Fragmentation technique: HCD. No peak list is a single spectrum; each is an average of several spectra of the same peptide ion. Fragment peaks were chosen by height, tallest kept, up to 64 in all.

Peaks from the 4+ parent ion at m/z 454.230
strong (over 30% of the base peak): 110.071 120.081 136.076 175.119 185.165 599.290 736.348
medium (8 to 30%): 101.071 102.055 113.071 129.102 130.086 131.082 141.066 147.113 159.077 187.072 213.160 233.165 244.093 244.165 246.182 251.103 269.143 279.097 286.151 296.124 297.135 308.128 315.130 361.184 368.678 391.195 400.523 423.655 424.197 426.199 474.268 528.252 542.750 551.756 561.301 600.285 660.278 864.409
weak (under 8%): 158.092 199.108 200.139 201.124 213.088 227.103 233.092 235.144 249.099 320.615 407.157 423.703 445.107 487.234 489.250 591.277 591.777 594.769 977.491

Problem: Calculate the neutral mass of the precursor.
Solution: The value is 1812.891 Da, the product of (m/z − 1.00728) and 4.

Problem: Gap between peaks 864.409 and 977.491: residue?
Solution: The two peaks differ by 113.082; this matches leucine or isoleucine (L/I), residue mass 113.084.

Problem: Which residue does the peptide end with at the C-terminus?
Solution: Arginine (R).

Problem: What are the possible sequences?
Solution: LVYDQAFLQHAHTDR
Assignment confidence: 99%

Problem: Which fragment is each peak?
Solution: 101.071 [imm(Q)] | 110.071 [imm(H)] | 120.081 [imm(F)] | 136.076 [imm(Y)] | 158.092 [y1-NH3+] | 175.119 [y1+] | 185.165 [a2+] | 213.160 [b2+] | 244.093 [int. DQ] | 251.103 [int. YD-CO] | 279.097 [int. YD] | 315.130 [int. DQA] | 368.678 [y6++] | 391.195 [y3+] | 407.157 [int. YDQ] | 423.703 [y7-H2O++] | 424.197 [y7-NH3++] | 489.250 [y8++] | 528.252 [y4+] | 599.290 [y5+] | 600.285 [y5+ M+1] | 736.348 [y6+] | 864.409 [y7+] | 977.491 [y8+]